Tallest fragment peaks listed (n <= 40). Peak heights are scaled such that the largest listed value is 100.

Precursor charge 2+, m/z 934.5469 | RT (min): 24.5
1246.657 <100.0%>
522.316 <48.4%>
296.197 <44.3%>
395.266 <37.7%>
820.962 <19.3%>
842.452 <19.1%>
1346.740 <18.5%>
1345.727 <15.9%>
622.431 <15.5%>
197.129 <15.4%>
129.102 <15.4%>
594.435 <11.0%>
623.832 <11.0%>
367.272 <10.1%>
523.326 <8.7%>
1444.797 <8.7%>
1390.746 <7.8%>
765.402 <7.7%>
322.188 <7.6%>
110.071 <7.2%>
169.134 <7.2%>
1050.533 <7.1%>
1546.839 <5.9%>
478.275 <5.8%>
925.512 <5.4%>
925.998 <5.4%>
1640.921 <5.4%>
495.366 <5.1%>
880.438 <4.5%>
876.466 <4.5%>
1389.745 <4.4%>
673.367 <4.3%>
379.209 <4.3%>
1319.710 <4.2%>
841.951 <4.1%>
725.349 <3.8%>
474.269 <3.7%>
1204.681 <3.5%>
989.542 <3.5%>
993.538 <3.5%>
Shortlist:
  KVPVVVPVGIDQDPHIR: 99%
Elemental formula: C85H142N24O23; Monoisotopic mass: 1867.0680 Da; Mass error: +6.0 ppm; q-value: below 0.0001; Taxon: Methanococcus maripaludis
Ion assignments: y4 = 522.316; y6 = 765.402; y7 = 880.438; y9 = 1050.533; y11 = 1246.657; y11 2+ = 623.832; y12 = 1345.727; y12 2+ = 673.367; y13 = 1444.797; y15 = 1640.921; y15 2+ = 820.962; b6 = 622.431; a6 = 594.435; internal VP-CO = 169.134; internal VP = 197.129; internal VPV = 296.197; internal VPVV = 395.266; imm(H) = 110.071; y12 isotope = 1346.740
Apparently also in the isolation window: IAHGVADTLITNSVAQGAK (2+, m/z 933.51): b3 = 322.188; b4 = 379.209; y5 = 474.269; b5 = 478.275

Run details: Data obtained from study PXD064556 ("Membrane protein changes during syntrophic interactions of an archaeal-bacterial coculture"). The study covers Nitratidesulfovibrio vulgaris str. Hildenborough and Methanococcus maripaludis S2. Conditions of this sample: treatment: monoculture; material: whole cells; medium: CCMA medium, anaerobic, 37 °C; time: stationary phase. Enzyme: trypsin. Instrument used: Orbitrap Exploris 480. Fragmentation used: HCD.